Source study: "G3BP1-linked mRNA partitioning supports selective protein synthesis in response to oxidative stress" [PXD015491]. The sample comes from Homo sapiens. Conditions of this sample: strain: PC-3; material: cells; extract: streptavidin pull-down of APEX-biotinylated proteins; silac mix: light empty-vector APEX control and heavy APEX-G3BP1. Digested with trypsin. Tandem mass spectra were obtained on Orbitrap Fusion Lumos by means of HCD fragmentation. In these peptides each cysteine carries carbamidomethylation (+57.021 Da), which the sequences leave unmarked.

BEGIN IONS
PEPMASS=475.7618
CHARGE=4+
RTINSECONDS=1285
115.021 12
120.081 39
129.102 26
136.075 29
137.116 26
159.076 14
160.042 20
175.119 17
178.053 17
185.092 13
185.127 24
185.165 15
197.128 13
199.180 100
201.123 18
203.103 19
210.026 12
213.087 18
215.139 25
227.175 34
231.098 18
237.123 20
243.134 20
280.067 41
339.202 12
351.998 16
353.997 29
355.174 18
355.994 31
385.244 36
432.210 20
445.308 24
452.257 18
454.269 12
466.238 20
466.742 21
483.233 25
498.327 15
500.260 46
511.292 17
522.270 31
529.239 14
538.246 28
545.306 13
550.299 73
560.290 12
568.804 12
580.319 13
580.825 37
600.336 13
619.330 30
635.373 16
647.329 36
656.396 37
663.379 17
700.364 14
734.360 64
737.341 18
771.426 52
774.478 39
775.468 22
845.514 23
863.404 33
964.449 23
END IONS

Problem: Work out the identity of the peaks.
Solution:
y_1+	185.13
b_3+	339.20
y_3+	385.24
y_8++	454.27
y_4+	498.33
y_9++	511.29
b_5+	550.30
y_10-NH3++	560.29
y_10++	568.80
y_16+++	600.34
y_11++	619.33
y_6+	656.40
b_6+	663.38
y_7+	771.43

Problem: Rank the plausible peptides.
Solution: TAR(+10.01)PNITDNK(+8.01)DGTITVR(+10.01)
Match confidence: firm

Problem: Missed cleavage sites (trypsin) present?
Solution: None were missed.

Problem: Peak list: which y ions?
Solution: y1, y3, y4, y6, y7, y8, y9, y10, y11 and y16.

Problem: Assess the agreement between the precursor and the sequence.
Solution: Error in ppm: +0.7 (calculated m/z 475.7615).

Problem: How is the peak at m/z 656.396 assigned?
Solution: The peak at m/z 656.396 comes from y_6+, that is, the last 6 residues (GTITVR), charge 1+.